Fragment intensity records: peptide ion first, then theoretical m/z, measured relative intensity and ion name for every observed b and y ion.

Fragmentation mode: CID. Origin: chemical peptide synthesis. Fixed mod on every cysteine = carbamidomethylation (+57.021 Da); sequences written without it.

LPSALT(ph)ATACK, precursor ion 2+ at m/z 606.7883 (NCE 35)
211.144 6 b2+
275.636 3 y5++
298.176 2 b3+
307.143 7 y2+
369.213 7 b4+
378.181 9 y3+
422.685 2 y7++
458.204 1 y8++
479.228 13 y4+
482.297 10 b5+
501.720 41 y9++
550.265 100 y5+
731.279 8 y6+
734.348 3 b7+
835.396 2 b8+
844.363 10 y7+
906.433 1 b9+
915.401 6 y8+
1002.433 14 y9+
1066.464 8 b10+
1099.485 2 y10+

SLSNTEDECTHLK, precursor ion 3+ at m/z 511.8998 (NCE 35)
201.123 5 b2+
503.246 1 b5+
566.751 1 y9++
623.772 3 y10++
658.334 7 y5+
667.288 100 y11++

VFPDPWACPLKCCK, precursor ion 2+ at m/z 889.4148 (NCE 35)
467.174 5 y3+
595.269 3 y4+
611.780 2 y9++
656.331 2 b11++
660.307 100 y10++
708.353 1 y5+
717.820 3 y11++
736.347 1 b12++
742.356 3 b6+
766.346 97 y12++
805.406 9 y6+
813.393 3 b7+
816.362 2 b13++
839.881 10 y13++
965.437 5 y7+
973.424 3 b8+
1036.474 5 y8+
1183.560 2 b10+
1222.553 1 y9+
1311.655 1 b11+
1319.606 11 y10+
1434.633 1 y11+
1531.685 4 y12+
1631.717 1 b13+

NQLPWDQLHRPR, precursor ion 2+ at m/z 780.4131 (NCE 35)
243.109 9 b2+
272.172 11 y2+
356.193 24 b3+
403.741 17 y6++
428.273 3 y3+
565.332 6 y4+
602.820 30 y9++
644.831 2 b10++
659.362 15 y10++
678.416 3 y5+
693.357 3 b11++
723.392 6 y11++
754.352 24 b6+
806.474 100 y6+
921.501 3 y7+
1132.553 5 b9+
1204.633 12 y9+
1288.655 14 b10+
1385.707 2 b11+

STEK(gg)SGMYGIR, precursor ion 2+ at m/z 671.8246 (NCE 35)
288.203 3 y2+
318.130 2 b3+
345.224 28 y3+
499.716 1 b8++
508.288 36 y4+
513.263 27 y8++
560.267 30 b4+
577.785 28 y9++
584.769 1 b10++
628.309 8 y10++
639.328 17 y5+
647.299 24 b5+
696.350 54 y6+
704.321 3 b6+
783.382 100 y7+
835.361 14 b7+
998.425 16 b8+
1025.520 20 y8+
1055.446 3 b9+
1154.562 6 y9+
1168.530 14 b10+

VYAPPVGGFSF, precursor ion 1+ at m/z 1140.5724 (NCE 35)
627.350 3 b6+
684.372 3 b7+
710.351 4 y7+
741.393 2 b8+
807.404 100 y8+
878.441 15 y9+
888.461 11 b9+
975.493 6 b10+

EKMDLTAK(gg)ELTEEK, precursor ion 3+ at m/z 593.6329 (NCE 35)
258.145 8 b2+
276.155 13 y2+
359.676 1 b6++
389.185 1 b3+
405.198 7 y3+
495.759 25 y7++
504.212 3 b4+
506.246 30 y4+
516.263 3 b8++
531.277 29 y8++
581.801 100 y9++
617.296 3 b5+
619.330 28 y5+
637.326 5 b10++
638.343 13 y10++
687.850 4 b11++
695.857 9 y11++
718.344 3 b6+
748.372 31 y6+
752.372 13 b12++
761.377 21 y12++
789.381 4 b7+
816.893 5 b13++
825.424 1 y13++
990.510 4 y7+
1061.547 2 y8+

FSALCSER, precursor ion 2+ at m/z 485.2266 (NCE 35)
175.119 10 y1+
235.108 26 b2+
276.116 2 y4++
304.162 4 y2+
306.145 16 b3+
332.658 2 y5++
368.176 16 y6++
391.194 49 y3+
411.692 5 y7++
419.229 18 b4+
551.224 94 y4+
579.260 7 b5+
664.308 53 y5+
666.292 2 b6+
735.345 100 y6+
795.334 6 b7+
822.377 20 y7+

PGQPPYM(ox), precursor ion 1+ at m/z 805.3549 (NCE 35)
380.193 2 b4+
426.169 5 y3+
523.222 100 y4+
640.309 16 b6+
651.281 2 y5+

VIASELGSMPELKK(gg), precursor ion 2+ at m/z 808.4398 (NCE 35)
261.156 6 y1+
284.197 2 b3+
371.229 1 b4+
389.251 13 y2+
473.755 1 y7++
500.271 9 b5+
502.335 14 y3+
558.808 3 y9++
613.356 7 b6+
623.329 1 y10++
631.377 4 y4+
666.845 8 y11++
670.377 4 b7+
678.366 2 b13++
702.364 12 y12++
728.430 100 y5+
757.409 11 b8+
758.906 7 y13++
859.471 16 y6+
888.450 16 b9+
946.503 17 y7+
985.502 4 b10+
1003.524 44 y8+
1114.545 3 b11+
1116.608 18 y9+
1227.629 4 b12+
1245.651 5 y10+
1332.683 5 y11+
1355.724 5 b13+
1403.720 4 y12+

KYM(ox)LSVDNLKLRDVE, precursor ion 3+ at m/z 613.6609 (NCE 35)
247.129 3 y2+
276.646 3 b4++
292.166 1 b2+
316.174 1 y5++
369.696 1 b6++
380.222 3 y6++
436.764 3 y7++
439.201 2 b3+
484.231 7 b8++
493.785 12 y8++
518.257 7 y4+
540.773 10 b9++
551.299 4 y9++
552.285 3 b4+
600.833 7 y10++
604.821 17 b10++
631.341 23 y5+
639.317 2 b5+
644.349 6 y11++
661.363 11 b11++
700.891 13 y12++
738.385 3 b6+
739.413 3 b12++
759.436 17 y6+
774.409 17 y13++
796.927 12 b13++
846.461 100 b14++
853.412 10 b7+
855.940 53 y14++
872.520 2 y7+
967.455 7 b8+
986.563 2 y8+
1080.539 4 b9+
1101.590 1 y9+

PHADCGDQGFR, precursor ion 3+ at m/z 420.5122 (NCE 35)
175.119 21 y1+
211.095 2 b4++
235.119 12 b2+
254.137 14 y4++
291.110 15 b5++
306.156 5 b3+
311.651 14 y5++
319.621 11 b6++
322.187 14 y2+
340.162 7 y6++
377.135 100 b7++
379.209 80 y3+
441.164 62 b8++
469.675 16 b9++
477.690 4 y8++
507.267 54 y4+
513.209 14 y9++
543.209 52 b10++
581.214 19 b5+
622.294 11 y5+
638.235 8 b6+
679.316 4 y6+
753.262 11 b7+

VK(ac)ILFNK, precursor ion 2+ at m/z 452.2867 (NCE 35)
147.113 5 y1+
248.678 1 b4++
261.156 7 y2+
270.181 49 b2+
322.213 1 b5++
383.265 23 b3+
402.753 10 y6++
408.224 16 y3+
496.349 10 b4+
521.308 28 y4+
634.392 100 y5+
643.418 7 b5+
757.461 8 b6+
804.498 6 y6+

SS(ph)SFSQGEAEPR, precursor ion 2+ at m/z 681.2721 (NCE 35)
255.038 3 b2+
272.172 100 y2+
342.070 6 b3+
393.691 6 y7++
401.214 42 y3+
437.207 6 y8++
472.251 50 y4+
510.741 8 y9++
554.257 3 y10++
576.170 6 b5+
601.294 19 y5+
637.756 17 y11++
658.315 94 y6+
704.229 14 b6+
786.374 25 y7+
873.406 69 y8+
890.293 6 b8+
961.330 8 b9+
1020.474 19 y9+
1090.372 33 b10+
1187.425 6 b11+